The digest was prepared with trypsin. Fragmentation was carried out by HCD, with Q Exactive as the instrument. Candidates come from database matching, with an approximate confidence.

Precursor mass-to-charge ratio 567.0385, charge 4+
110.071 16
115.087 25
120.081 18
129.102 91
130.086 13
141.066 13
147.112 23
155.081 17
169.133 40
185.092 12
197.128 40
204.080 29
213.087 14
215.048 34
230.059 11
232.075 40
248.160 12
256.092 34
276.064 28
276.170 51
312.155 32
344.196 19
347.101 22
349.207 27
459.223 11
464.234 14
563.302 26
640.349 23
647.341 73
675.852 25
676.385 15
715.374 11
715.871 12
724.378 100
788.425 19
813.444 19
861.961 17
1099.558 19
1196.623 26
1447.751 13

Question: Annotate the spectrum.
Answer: {"y_1+": 147.11, "y_2+": 248.16, "y_3+": 349.21, "y_4+": 464.23, "y_5+": 563.30, "y_6+": 676.39, "y_7+": 813.44, "y_11+": 1196.62, "y_12++": 647.34, "y_13++": 675.85, "y_14+": 1447.75, "y_14++": 724.38, "y_15++": 788.43, "y_16++": 861.96, "y_18+++": 640.35, "b_2+": 232.08, "b_3+": 347.10, "y_1-H2O+": 129.10, "y_1-NH3+": 130.09, "y_14-H2O++": 715.37, "y_14-NH3++": 715.87, "a_2+": 204.08, "internal-PG": 155.08, "internal-PV-CO": 169.13, "internal-DP-CO": 185.09, "internal-PV": 197.13, "internal-DP": 213.09, "internal-C[+57.0215]D": 276.06, "internal-FK": 276.17, "internal-DPV": 312.16, "internal-PVF": 344.20, "internal-DPVF": 459.22, "H immonium": 110.07, "F immonium": 120.08}

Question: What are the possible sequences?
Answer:
1. AC[+57.0215]DPVFKPGPPTNAHIVDTTK (0.99)

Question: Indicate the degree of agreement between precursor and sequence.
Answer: Calc. m/z 567.0388, error -0.5 ppm.

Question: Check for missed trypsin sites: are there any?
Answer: No missed cleavages.

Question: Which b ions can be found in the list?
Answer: b2 and b3.